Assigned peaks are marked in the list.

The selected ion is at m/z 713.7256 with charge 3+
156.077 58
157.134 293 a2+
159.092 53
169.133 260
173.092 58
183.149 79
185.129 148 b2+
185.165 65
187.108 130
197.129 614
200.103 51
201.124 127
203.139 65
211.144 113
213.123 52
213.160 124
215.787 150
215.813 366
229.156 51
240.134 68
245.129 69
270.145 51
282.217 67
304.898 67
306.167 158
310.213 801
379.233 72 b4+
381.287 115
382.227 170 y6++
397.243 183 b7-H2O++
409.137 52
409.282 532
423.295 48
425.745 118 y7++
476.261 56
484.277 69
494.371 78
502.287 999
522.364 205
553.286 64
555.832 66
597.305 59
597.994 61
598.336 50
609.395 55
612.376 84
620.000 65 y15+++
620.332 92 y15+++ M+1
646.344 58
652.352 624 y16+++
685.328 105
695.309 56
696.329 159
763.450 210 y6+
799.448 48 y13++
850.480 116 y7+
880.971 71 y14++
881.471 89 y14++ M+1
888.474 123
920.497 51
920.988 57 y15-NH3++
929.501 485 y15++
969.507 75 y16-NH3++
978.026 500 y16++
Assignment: ALPPYLRDSYLSPVKRTY (prob. 90%)
Molecular formula: C100H155N25O27
Intensity explained: 33%
Cleavages seen: 6 of 17
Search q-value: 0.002
Protein: Myofilin (HERILL_LOCUS15006, A0A7R8V4S6)
Residues: 314-331
Protein's organism: Hermetia illucens
Measured neutral mass: 2138.155 Da

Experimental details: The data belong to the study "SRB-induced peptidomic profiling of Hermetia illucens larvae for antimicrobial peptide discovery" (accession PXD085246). The specimen is from Hermetia illucens. Conditions of this sample: material: whole larvae; time: fifth-instar larvae, 24 h after challenge; treatment: untreated control; extract: 8 M urea lysate, ultrafiltration filtrate (peptides). Prep note: protease digestion skipped. Acquired on Q Exactive HF-X with HCD.